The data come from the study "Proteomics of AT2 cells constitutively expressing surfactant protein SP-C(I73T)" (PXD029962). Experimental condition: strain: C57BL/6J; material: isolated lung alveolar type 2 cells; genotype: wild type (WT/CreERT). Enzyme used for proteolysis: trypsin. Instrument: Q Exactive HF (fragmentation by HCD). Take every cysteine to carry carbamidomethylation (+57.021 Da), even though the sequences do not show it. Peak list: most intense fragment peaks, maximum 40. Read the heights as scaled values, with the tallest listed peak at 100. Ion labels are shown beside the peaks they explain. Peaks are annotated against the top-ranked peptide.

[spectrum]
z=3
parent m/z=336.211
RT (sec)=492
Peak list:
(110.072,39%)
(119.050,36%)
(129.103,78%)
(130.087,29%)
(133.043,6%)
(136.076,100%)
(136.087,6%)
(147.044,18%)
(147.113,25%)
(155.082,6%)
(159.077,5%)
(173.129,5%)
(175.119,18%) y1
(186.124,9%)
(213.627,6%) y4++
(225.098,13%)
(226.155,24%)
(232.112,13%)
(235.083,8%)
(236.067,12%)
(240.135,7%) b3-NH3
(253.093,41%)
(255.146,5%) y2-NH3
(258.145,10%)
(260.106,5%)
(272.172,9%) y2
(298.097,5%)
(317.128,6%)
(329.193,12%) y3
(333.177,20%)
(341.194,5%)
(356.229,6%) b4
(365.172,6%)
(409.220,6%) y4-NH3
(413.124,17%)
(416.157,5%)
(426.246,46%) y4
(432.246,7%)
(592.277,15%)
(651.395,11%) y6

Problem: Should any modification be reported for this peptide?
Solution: No reportable modification.

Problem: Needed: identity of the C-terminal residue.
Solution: Arginine (R).

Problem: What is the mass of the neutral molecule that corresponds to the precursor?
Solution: The value is 1005.611 Da, the product of (m/z − 1.00728) and 3.

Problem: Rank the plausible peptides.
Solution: AGKVPKPGPR
Confidence in the match: 0.99